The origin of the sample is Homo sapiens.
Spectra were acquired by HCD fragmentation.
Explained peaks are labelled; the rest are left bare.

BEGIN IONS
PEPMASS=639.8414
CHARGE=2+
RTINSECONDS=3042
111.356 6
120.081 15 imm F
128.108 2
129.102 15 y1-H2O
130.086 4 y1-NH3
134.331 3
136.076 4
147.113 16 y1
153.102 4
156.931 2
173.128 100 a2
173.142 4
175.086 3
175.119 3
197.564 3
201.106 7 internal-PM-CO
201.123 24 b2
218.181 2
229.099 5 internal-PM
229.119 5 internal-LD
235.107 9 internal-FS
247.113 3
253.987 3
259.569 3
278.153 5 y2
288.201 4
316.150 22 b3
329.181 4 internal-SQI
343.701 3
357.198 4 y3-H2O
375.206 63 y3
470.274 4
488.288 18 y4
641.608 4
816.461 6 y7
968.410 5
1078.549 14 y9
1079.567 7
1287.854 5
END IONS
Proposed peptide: SLDFSQILPMK - 99%
Calculated mass: 1277.6690 Da; Precursor mass error: -0.6 ppm; Cleavages seen: 7 of 10; Protein: Ubl carboxyl-terminal hydrolase 18 (USP18, Q9UMW8); Residues: 278-288; Observed mass: 1277.668 Da; Residues whose order the peaks leave open: S1-L2, S5-I7